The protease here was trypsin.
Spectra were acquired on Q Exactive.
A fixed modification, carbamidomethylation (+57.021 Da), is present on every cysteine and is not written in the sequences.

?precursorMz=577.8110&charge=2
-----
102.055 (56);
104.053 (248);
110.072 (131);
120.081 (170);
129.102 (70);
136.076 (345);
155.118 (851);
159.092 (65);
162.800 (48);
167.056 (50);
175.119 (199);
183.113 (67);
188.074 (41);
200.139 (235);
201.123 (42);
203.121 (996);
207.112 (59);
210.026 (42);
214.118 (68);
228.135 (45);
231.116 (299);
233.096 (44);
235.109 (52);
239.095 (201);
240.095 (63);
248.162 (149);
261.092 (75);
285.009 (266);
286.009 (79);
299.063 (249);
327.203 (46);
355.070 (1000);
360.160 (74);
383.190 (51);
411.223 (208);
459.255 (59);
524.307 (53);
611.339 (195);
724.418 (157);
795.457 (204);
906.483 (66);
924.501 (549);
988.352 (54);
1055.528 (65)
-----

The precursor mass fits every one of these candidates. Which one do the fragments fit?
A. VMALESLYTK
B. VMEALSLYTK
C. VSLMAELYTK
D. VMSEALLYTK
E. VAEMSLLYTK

Answer: B

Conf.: 0.99
Matched peaks:
102.06 Imm-E
104.05 Imm-M
129.10 y1-H2O
136.08 Imm-Y
183.11 internal LS-H2O
201.12 internal LS
203.12 a2
231.12 b2
233.10 internal ME-CO
248.16 y2
261.09 internal ME
360.16 b3
411.22 y3
524.31 y4
611.34 y5
724.42 y6
795.46 y7
906.48 y8-H2O
924.50 y8
1055.53 y9